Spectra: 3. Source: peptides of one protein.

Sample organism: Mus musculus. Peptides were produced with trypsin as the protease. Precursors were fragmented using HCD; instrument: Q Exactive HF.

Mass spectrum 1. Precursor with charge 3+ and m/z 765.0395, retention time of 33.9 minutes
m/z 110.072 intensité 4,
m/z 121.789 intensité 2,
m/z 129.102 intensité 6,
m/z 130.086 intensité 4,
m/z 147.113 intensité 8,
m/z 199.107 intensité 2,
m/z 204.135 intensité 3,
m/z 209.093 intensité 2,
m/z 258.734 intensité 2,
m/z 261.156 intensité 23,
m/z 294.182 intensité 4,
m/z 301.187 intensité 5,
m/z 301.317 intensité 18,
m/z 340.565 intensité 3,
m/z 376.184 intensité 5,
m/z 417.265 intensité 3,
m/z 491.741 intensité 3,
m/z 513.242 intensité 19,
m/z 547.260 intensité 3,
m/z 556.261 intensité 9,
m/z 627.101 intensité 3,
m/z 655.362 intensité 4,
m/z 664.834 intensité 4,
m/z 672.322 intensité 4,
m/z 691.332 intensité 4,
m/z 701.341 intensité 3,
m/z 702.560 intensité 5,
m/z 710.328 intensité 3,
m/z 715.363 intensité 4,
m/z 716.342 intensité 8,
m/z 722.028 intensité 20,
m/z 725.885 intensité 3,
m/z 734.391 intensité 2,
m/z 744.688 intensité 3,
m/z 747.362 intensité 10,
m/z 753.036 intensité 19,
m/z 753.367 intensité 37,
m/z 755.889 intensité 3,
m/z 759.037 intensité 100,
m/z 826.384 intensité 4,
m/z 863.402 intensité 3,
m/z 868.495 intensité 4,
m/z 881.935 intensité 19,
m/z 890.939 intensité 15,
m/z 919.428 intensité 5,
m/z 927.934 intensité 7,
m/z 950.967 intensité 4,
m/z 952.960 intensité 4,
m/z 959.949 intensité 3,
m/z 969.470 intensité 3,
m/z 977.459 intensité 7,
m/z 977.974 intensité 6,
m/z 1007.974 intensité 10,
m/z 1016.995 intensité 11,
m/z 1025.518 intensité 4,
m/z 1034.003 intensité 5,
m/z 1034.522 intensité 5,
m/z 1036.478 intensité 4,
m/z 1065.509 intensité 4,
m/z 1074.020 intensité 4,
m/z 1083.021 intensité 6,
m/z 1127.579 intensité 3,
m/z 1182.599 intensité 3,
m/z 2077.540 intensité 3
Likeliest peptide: EPIVEVRTEEERTPN(+0.98)HDGGK - secure
Peak assignments: {"110.072": "immonium H", "129.102": "y1-H2O", "130.086": "y1-NH3", "147.113": "y1", "199.107": "a2", "204.135": "y2", "209.093": "b2-H2O", "261.156": "y3", "376.184": "y4", "491.741": "y9^2+", "513.242": "y5", "547.260": "y10-H2O^2+", "556.261": "y10^2+", "722.028": "y19^3+", "759.037": "p-H2O^3+", "826.384": "y8", "863.402": "y15^2+", "881.935": "b15-H2O^2+", "890.939": "b15^2+", "919.428": "y16-NH3^2+", "927.934": "y16^2+", "950.967": "b16-NH3^2+", "977.459": "y17^2+", "1007.974": "b17-H2O^2+", "1016.995": "b17^2+", "1034.003": "y18^2+", "1036.478": "b18-H2O^2+", "1065.509": "b19-NH3^2+", "1074.020": "b19^2+", "1182.599": "b10"}

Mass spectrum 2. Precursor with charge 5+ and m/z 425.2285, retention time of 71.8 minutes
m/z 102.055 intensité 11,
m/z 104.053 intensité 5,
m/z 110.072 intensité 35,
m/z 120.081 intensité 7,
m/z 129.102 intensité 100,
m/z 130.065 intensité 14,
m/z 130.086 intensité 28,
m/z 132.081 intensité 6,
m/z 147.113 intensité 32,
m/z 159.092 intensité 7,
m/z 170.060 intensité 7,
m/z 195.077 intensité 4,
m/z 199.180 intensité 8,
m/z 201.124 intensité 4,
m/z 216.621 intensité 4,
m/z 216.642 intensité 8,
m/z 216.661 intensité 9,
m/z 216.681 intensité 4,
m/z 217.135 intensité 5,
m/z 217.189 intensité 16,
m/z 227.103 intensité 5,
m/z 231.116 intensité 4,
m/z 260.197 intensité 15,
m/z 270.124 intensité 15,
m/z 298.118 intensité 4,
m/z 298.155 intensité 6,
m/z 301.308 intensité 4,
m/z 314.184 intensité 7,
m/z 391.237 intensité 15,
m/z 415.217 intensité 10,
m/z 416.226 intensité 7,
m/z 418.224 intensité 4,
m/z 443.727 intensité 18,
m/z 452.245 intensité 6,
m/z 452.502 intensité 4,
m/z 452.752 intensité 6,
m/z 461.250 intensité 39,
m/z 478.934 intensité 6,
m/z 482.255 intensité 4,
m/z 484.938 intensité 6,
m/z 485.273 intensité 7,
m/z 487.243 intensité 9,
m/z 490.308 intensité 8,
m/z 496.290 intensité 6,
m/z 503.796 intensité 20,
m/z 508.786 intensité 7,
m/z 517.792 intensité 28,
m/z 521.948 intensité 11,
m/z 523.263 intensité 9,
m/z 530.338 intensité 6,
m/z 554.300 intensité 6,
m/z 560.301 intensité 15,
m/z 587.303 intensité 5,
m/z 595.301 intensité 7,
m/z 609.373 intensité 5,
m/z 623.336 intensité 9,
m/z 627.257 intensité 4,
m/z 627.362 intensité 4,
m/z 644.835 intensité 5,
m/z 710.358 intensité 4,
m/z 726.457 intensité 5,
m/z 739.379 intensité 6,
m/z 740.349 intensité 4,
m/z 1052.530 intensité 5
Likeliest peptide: EWKPEIRLPSGSDHVMLK - secure
Peak assignments: {"102.055": "a1", "104.053": "immonium M", "110.072": "immonium H", "129.102": "y1-H2O", "130.086": "y1-NH3", "147.113": "y1", "159.092": "immonium W", "227.103": "internal PE", "231.116": "internal VM", "260.197": "y2", "298.118": "b2-H2O", "314.184": "y5^2+", "391.237": "y3", "415.217": "y7^2+", "416.226": "a3", "443.727": "y8^2+", "461.250": "b7-H2O^2+", "484.938": "y13^3+", "485.273": "y13^3+ iso1", "487.243": "y9^2+", "490.308": "y4", "496.290": "internal PEIR", "517.792": "b8-H2O^2+", "523.263": "b4-H2O", "560.301": "y15^3+", "609.373": "internal PEIRL", "627.362": "y5", "739.379": "b13-H2O^2+", "1052.530": "y10-H2O"}

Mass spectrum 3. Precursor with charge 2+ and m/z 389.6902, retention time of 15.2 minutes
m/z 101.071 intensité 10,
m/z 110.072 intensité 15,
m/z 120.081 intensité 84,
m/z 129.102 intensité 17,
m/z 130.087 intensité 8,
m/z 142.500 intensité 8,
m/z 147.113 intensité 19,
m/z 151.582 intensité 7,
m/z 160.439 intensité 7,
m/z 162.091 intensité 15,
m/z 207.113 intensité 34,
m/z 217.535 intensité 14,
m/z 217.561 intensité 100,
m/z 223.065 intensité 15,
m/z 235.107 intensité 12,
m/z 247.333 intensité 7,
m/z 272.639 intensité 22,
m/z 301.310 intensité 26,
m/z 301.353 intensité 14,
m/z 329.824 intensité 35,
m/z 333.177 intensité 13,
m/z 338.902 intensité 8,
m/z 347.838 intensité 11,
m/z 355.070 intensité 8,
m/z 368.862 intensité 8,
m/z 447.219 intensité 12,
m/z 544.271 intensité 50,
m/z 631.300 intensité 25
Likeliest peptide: FSPNGEK - secure
Peak assignments: {"120.081": "immonium F", "129.102": "y1-H2O", "130.087": "y1-NH3", "147.113": "y1", "207.113": "a2", "235.107": "b2", "272.639": "y5^2+", "333.177": "y3", "447.219": "y4", "544.271": "y5", "631.300": "y6"}

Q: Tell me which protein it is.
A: Neural cell adhesion molecule 1 (Ncam1, P13595).

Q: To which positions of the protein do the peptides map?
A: FSPNGEK (55-61), EWKPEIRLPSGSDHVMLK (645-662), EPIVEVRTEEERTPNHDGGK (776-795).

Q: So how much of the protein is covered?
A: Residue count: 45 covered of 1115 total (4%).